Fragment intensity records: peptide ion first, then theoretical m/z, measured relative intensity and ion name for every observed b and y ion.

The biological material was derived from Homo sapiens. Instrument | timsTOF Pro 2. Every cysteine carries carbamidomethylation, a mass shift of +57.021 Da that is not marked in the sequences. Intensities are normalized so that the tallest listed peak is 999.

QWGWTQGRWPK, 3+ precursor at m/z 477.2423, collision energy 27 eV
558.291 (999) (y9++) / 436.741 (535) (y7++) / 643.367 (359) (y5) / 872.474 (309) (y7) / 771.426 (292) (y6) /
642.307 (210) (b10++) / 386.217 (148) (y6++) / 500.741 (135) (b8++) / 651.331 (129) (y10++) / 529.780 (116) (y8++) /
430.245 (105) (y3) / 244.166 (101) (y2) / 372.167 (86) (b3) / 586.346 (72) (y4) / 659.294 (67) (b5) /
1058.553 (66) (y8) / 315.145 (63) (b2) / 1115.574 (27) (y9)

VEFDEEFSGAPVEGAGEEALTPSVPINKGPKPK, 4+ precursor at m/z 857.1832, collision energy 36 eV
995.552 (999) (y20++) / 681.909 (645) (y13++) / 1158.134 (461) (y23++) / 738.451 (427) (y14++) / 1193.652 (406) (y24++) /
1111.458 (401) (b10) / 838.491 (397) (y16++) / 1040.421 (303) (b9) / 1261.763 (248) (y12) / 768.473 (226) (y7) /
749.299 (196) (b6) / 1060.073 (141) (y21++) / 978.609 (85) (y9) / 1208.511 (43) (b11)

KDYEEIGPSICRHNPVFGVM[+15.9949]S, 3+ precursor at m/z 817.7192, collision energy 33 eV
1050.502 (999) (b18++) / 253.085 (740) (y2) / 948.457 (626) (b16++) / 793.375 (613) (b13++) / 835.383 (531) (b7) /
244.129 (525) (b2) / 752.365 (424) (y7) / 1132.552 (405) (b10) / 556.244 (386) (y5) / 1022.983 (360) (y18++) /
1100.036 (354) (b19++) / 407.193 (228) (b3) / 536.235 (70) (b4)

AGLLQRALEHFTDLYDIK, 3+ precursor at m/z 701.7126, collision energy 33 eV
922.471 (999) (b16++) / 260.197 (532) (y2) / 576.290 (469) (y9++) / 476.782 (411) (b9++) / 766.398 (394) (y6) /
952.557 (365) (b9) / 726.883 (351) (b13++) / 867.446 (343) (y7) / 783.425 (300) (b14++) / 545.312 (295) (b10++) /
669.370 (276) (b12++) / 874.952 (271) (y14++) / 618.846 (254) (b11++) / 538.287 (235) (y4) / 1014.514 (232) (y8) /
988.036 (206) (y16++) / 931.494 (203) (y15++) / 710.431 (194) (b7) / 639.394 (169) (b6) / 697.354 (143) (y11++) /
1151.573 (143) (y9) / 864.957 (123) (b15++) / 651.371 (116) (y5) / 1089.616 (116) (b10) / 1236.685 (53) (b11) /
823.515 (24) (b8) / 979.013 (22) (b17++)

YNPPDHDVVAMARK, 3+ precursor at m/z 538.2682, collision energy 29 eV
668.346 (999) (y12++) / 505.292 (366) (y4) / 445.250 (327) (y8++) / 619.819 (301) (y11++) / 725.367 (296) (y13++) /
278.114 (284) (b2) / 1037.469 (241) (b9) / 571.293 (226) (y10++) / 1141.578 (221) (y10) / 576.329 (180) (y5) /
513.779 (178) (y9++) / 675.397 (169) (y6) / 889.492 (140) (y8) / 1238.631 (104) (y11) / 774.465 (99) (y7) /
338.202 (72) (y6++)

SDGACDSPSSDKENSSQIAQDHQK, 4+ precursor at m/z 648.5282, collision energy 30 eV
933.376 (999) (b18++) / 412.230 (912) (y3) / 812.805 (874) (b16++) / 331.125 (768) (b4) / 949.946 (749) (y17++) /
527.257 (724) (y4) / 1255.603 (618) (y11) / 993.462 (606) (y18++) / 491.155 (580) (b5) / 814.387 (562) (y14++) /
1050.975 (493) (y19++) / 901.419 (468) (y16++) / 655.316 (456) (y5) / 726.353 (437) (y6) / 967.496 (412) (y8) /
693.214 (368) (b7) / 839.437 (281) (y7) / 606.182 (144) (b6)